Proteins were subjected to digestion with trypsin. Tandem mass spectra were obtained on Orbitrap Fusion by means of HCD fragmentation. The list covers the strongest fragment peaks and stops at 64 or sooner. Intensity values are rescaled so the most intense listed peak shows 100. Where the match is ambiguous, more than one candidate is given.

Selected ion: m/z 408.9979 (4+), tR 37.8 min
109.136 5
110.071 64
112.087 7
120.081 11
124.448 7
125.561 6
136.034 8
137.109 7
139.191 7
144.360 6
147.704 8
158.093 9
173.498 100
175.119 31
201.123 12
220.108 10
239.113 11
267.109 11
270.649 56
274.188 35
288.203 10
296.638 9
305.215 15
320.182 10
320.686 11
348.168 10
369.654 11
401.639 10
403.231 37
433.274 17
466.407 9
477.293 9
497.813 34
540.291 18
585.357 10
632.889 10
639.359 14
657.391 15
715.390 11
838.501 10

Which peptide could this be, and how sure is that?
[+304.2071]-K[+304.2071]AADVHEVR (confidence 99%)

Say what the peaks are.
| m/z | ion |
|---|---|
| 110.071 | imm. H |
| 112.087 | imm. R-NH3 |
| 158.093 | y1-NH3 |
| 175.119 | y1 |
| 239.113 | int(HE-CO) |
| 267.109 | int(HE) |
| 270.649 | y4 2+ |
| 274.188 | y2 |
| 305.215 | whole tag |
| 320.182 | y5 2+ |
| 403.231 | y3 |
| 497.813 | b4 2+ |
| 540.291 | y4 |
| 639.359 | y5 |

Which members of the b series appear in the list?
b4.

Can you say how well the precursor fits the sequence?
Calculated m/z: 408.9974; error: +1.3 ppm.

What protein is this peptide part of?
Pyruvate kinase PKM (Pkm, P52480), residues 247 to 255.